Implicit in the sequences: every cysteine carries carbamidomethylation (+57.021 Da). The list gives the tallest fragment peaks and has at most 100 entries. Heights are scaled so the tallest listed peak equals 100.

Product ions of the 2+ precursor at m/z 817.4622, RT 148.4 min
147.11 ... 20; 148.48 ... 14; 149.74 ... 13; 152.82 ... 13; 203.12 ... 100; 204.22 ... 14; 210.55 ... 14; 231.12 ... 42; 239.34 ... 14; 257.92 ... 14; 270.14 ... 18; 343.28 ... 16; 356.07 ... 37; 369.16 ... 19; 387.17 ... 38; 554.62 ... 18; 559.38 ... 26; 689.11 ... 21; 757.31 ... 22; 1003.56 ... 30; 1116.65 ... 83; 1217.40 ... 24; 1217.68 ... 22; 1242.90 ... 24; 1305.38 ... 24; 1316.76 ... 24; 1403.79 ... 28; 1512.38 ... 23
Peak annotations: 147.11 (y1) | 203.12 (a2) | 231.12 (b2) | 387.17 (b4-H2O) | 559.38 (y5) | 1003.56 (y9) | 1116.65 (y10) | 1316.76 (y12) | 1403.79 (y13)
Matches:
1) MVSSIIDSLEVILSK, 90%
Modified residues: none
Formula: C72H128N16O24S
Precursor mass error: +5.5 ppm
Bonds covered: 6 of 14
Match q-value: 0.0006
Taxon: Mus musculus
Observed mass: 1632.910 Da

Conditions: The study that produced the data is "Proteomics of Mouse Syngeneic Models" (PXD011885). Organism of origin: Mus musculus. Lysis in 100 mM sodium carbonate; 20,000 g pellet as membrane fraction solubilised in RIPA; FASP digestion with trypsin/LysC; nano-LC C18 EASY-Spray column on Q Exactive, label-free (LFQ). Conditions of this sample: strain: EMT6; tumor type: breast cancer; extract: membrane-enriched fraction. Digestion of the proteins employed trypsin. Note that the data were acquired on Q Exactive with HCD fragmentation.